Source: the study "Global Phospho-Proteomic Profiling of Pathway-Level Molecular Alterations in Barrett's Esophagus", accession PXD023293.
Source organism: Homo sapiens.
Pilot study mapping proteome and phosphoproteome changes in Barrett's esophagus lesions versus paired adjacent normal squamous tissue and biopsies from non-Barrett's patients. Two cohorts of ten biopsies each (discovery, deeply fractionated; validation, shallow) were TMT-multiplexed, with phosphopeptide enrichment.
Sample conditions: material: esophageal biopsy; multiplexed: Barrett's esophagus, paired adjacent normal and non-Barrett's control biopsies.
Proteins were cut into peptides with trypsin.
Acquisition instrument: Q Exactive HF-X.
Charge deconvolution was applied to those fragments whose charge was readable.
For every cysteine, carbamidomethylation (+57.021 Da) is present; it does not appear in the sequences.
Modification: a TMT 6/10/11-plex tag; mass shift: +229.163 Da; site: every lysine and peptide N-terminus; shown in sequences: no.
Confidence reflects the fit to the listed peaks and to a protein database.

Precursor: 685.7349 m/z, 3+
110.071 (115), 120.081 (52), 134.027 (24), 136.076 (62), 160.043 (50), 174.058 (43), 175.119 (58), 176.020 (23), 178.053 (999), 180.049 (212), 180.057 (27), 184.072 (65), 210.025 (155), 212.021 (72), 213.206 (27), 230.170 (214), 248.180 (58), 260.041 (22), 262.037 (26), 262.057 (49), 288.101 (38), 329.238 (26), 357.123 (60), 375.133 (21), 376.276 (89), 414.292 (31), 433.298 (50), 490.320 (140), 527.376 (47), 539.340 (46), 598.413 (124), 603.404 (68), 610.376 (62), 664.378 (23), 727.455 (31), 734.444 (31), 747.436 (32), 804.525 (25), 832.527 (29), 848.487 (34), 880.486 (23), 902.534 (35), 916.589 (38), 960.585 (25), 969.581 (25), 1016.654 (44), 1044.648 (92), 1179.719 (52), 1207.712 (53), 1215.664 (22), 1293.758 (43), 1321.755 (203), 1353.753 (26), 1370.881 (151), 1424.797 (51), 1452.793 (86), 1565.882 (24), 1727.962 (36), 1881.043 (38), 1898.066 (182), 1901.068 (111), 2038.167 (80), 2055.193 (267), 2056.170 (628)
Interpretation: VTKEQYNMLGGK
P(correct): 99%
PTMs: only the fixed ones | Theoretical neutral mass: 2054.1803 Da | Share of listed intensity explained: 29% | From protein: Desmoglein-1 (DSG1, Q02413) | Position in protein: 448-459 | Measured neutral mass: 2054.183 Da | Order not fixed by the main ion series: T2-E4
Peak annotations: prec (2055.193), tag ion (230.170), b7 (1321.755), y3 (490.320), b5 (1044.648), y1 (376.276), b8 (1452.793), y4 (603.404), Y immonium (136.076), b6 (1207.712), a6 (1179.719), a8 (1424.797), y2 (433.298), a5 (1016.654), a7 (1293.758), b4 (916.589), y6 (848.487), y5 (734.444), b1 (329.238), b9 (1565.882)